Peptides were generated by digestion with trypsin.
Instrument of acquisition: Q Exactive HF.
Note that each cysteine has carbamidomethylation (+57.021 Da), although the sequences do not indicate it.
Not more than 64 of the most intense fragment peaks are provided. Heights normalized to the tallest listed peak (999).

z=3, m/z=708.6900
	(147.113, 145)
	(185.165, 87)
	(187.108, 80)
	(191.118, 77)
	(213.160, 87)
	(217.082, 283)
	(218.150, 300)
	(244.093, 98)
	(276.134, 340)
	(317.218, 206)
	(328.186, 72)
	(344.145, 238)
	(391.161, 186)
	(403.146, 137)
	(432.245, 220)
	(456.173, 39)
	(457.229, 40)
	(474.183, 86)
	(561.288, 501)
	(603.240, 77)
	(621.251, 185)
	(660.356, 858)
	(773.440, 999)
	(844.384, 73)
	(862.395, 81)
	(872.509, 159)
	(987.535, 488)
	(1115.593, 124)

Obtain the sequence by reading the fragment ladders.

Neutral precursor mass: 2123.048 Da, from m/z 708.6900 at charge 3+.

Reading the y ions from the C-terminus, with water plus a proton (19.018) as the start:
y1 147.113: +128.095 = K
y2 218.150: +71.037 = A
y3 317.218: +99.068 = V
y4 432.245: +115.027 = a gap consistent with D
y5 561.288: +129.043 = E
y6 660.356: +99.068 = V
y7 773.440: +113.084 = L/I
y8 872.509: +99.069 = V
y9 987.535: +115.026 = D
y10 1115.593: +128.058 = Q
Last y ion to MH+: 1008.46 = a gap that this step does not resolve

We read the b series from the N-terminus, starting from a proton (1.007):
b2 217.082: +216.075 = tentatively D + T, or E + S, order unknown
b(n) 403.146: +186.064 = tentatively W, or A + D, or E + G, order unknown
b(n) 474.183: +71.037 = A
b(n) 621.251: +147.068 = F
b(n) 862.395: +241.144 = tentatively L/I + Q, order unknown

The complement of y 1115.593 lies 147.07 from b 862.395: F

Putting the steps together: [216.075][186.064]AF[241.144]FQDVLVE[115.027]VAK. This is not a full sequence. Any L could be I.

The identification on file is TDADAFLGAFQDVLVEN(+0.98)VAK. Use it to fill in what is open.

216.075 Da is TD, whose residues add up to 216.075.
186.064 Da is AD, whose residues add up to 186.064.
241.144 Da is LGA, whose residues add up to 241.143.
115.027 Da is N(+0.98), whose residues add up to 115.027.
The peptide's calculated mass is 2123.042 Da.

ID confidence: 99%
Explained peaks:
773.44,y7
660.36,y6
561.29,y5
987.54,y9
276.13,internal FQ
218.15,y2
217.08,b2
344.15,internal VEN(+0.98)
432.25,y4
317.22,y3
391.16,internal FQD
621.25,b6
872.51,y8
147.11,y1
403.15,b4
1115.59,y10
244.09,internal QD
213.16,internal VL
185.17,internal VL-CO
474.18,b5
862.40,b9
603.24,b6-H2O
844.38,b9-H2O
328.19,internal DVL
457.23,internal LVEN(+0.98)
456.17,b5-H2O